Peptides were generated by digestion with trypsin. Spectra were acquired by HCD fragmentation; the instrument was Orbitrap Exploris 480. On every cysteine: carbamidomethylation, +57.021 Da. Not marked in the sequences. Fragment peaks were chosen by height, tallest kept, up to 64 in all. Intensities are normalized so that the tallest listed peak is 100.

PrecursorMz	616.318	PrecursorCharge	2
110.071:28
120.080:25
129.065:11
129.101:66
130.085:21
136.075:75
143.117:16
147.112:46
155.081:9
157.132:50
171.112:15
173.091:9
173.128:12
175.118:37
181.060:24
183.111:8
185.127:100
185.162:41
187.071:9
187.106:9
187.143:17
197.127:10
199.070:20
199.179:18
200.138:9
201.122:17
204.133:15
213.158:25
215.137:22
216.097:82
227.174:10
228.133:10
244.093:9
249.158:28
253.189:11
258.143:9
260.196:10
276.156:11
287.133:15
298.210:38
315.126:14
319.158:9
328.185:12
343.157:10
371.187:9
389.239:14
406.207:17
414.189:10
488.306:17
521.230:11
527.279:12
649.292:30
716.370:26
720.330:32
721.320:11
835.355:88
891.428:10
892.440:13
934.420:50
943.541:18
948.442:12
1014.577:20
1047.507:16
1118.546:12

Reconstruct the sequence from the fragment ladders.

Precursor at m/z 616.318 and 2+, hence neutral mass 1230.621 Da.

In the y series, reading runs from the C-terminus and begins at water plus a proton (19.018):
y1 147.112: +128.094 = K
y3 406.207: +259.095 = perhaps C(+57.02) + V, or M + Q (order unknown)
y4 521.230: +115.023 = D
y? 649.292: +128.062 = perhaps Q, or A + G (order unknown)
y? 720.330: +71.038 = A
y? 835.355: +115.025 = D
y? 934.420: +99.065 = V
y? 1047.507: +113.087 = L/I
y? 1118.546: +71.039 = A
Taking the last y ion from MH+ leaves 113.08 = L/I

b series, reading in from the N-terminus, initial value a proton (1.007):
b2 185.127: +184.120 = perhaps A + L/I (order unknown)
b3 298.210: +113.083 = L/I

Putting the steps together: LALVDA[128.062 Da]D[259.095 Da]K. This is not a full sequence. Mass does not tell L from I, so L stands for either.

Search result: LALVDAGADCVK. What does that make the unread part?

128.062: GA, 128.059 by calculation
259.095: C(+57.02)V, 259.099 by calculation
Calculated mass 1230.628 Da; observed 1230.621 Da.

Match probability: 0.99
Peak annotations: y1-H2O+ = 129.101, y1-NH3+ = 130.085, y1+ = 147.112, a2+ = 157.132, b2+ = 185.127, int DAG = 244.093, b3+ = 298.210, int DAGA = 315.126, int LVD = 328.185, int VDAG = 343.157, y3+ = 406.207, y4+ = 521.230, y6+ = 649.292, y7+ = 720.330, y8+ = 835.355, y9+ = 934.420, y10+ = 1047.507, y11+ = 1118.546